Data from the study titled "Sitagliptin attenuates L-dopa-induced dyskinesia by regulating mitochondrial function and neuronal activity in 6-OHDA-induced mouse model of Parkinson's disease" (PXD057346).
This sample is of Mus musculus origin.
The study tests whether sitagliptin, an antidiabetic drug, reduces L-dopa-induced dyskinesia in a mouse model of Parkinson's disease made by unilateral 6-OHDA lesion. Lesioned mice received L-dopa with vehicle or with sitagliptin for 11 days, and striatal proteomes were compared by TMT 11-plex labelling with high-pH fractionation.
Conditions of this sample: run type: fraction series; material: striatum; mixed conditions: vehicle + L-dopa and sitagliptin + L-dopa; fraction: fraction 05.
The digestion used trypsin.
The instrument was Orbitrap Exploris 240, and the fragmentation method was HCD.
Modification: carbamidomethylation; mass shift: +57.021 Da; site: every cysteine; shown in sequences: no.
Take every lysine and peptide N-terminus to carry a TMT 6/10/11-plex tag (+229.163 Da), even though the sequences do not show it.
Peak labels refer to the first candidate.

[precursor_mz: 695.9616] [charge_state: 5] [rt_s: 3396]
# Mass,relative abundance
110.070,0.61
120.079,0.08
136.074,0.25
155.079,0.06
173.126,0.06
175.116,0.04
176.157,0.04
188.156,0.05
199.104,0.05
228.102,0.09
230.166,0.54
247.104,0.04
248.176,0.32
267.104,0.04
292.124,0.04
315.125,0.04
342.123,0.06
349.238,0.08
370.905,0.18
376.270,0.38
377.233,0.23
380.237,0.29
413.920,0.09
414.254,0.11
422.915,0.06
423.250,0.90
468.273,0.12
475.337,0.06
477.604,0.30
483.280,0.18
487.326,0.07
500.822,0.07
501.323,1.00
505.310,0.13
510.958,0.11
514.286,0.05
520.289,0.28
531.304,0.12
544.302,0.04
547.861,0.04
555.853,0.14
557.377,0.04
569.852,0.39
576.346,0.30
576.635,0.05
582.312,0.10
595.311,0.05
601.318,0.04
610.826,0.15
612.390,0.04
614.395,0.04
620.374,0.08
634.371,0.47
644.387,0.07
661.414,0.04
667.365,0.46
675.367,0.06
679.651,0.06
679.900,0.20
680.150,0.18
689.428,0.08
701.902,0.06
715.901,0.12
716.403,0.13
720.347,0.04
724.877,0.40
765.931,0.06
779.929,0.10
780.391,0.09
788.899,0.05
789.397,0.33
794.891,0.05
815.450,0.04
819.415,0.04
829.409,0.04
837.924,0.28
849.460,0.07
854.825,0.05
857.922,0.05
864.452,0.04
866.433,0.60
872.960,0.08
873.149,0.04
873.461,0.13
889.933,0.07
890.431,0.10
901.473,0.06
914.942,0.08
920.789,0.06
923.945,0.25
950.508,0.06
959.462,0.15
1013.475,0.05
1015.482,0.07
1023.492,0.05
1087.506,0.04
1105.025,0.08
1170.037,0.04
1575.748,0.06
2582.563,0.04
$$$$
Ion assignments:
  110.070 imm(H)
  120.079 imm(F)
  136.074 imm(Y)
  155.079 int(PG)
  230.166 intact tag
  267.104 int(HE)
  292.124 int(YQ)
  315.125 int(QAN[Deamidated])
  342.123 int(PED)
  349.238 a1
  376.270 y1
  377.233 b1
  380.237 b6+++
  423.250 b7+++
  477.604 b8+++
  501.323 b5++
  505.310 y2
  520.289 b9+++
  531.304 b3
  569.852 b6++
  576.346 y3
  582.312 b11+++
  601.318 b12+++
  610.826 y8++
  634.371 b7++
  644.387 b4
  667.365 y9++
  689.428 y4
  715.901 b8++
  716.403 b8++ M+1
  724.877 y10++
  779.929 b9++
  780.391 y11-H2O++
  789.397 y11++
  815.450 b10++
  829.409 y12-NH3++
  837.924 y12++
  849.460 y5
  857.922 y13-NH3++
  864.452 b11-NH3++
  866.433 y13++
  872.960 b11++
  873.461 b11++ M+1
  901.473 b12++
  914.942 y14-H2O++
  923.945 y14++
  950.508 y6
  959.462 y15++
  1023.492 y16++
  1105.025 y17++
Peptide: FPGIKHEYQAN[Deamidated]GPEDLNRTCIAEK - 0.99
Chemical formula: C145[13C]12H246N37[15N]3O46S; Theoretical neutral mass: 3474.8174 Da; Mass error: -13.2 ppm; Explained intensity: 74%; Bonds covered: 21 of 23; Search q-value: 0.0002; Species: Mus musculus; Precursor neutral mass: 3474.772 Da